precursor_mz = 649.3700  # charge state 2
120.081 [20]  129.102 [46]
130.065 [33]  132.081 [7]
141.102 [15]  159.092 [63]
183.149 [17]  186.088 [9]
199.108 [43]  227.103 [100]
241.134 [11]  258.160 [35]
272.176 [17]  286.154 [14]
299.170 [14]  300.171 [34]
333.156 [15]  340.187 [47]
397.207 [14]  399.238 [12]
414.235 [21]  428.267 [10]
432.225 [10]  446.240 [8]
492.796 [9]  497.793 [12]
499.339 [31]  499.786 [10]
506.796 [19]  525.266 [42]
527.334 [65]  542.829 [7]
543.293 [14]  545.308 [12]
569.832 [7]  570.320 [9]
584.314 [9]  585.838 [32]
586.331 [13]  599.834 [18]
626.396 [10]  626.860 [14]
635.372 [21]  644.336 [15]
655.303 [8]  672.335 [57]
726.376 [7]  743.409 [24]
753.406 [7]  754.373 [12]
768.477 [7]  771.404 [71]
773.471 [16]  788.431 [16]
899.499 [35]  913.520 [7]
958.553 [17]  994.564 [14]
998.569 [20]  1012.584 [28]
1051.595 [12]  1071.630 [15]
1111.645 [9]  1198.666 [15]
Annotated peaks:
- b4, 399.238
- y4, 428.267
- a5, 499.339
- b5, 527.334
- y8-H2O, 753.406
- y8-NH3, 754.373
- y8, 771.404
- y9, 899.499
Rank 1: KAAQKQASGGRVP (confidence 90%)
Mods: none | Molecular formula: C54H96N20O17 | Error: -0.6 ppm | Intensity explained: 18% | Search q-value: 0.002 | Neutral mass: 1296.725 Da | Order not shown by the fragments: K1-Q4, Q6-G9, G10-P13

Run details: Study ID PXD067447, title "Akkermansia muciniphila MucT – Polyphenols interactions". Taxon: Akkermansia muciniphila ATCC BAA-835. Sample details: strain: MucT (ATCC BAA-835); material: cells; medium: basal medium; treatment: vehicle control; time: 21 h. Cleavage enzyme: trypsin. Measured on Orbitrap Exploris 480 (HCD).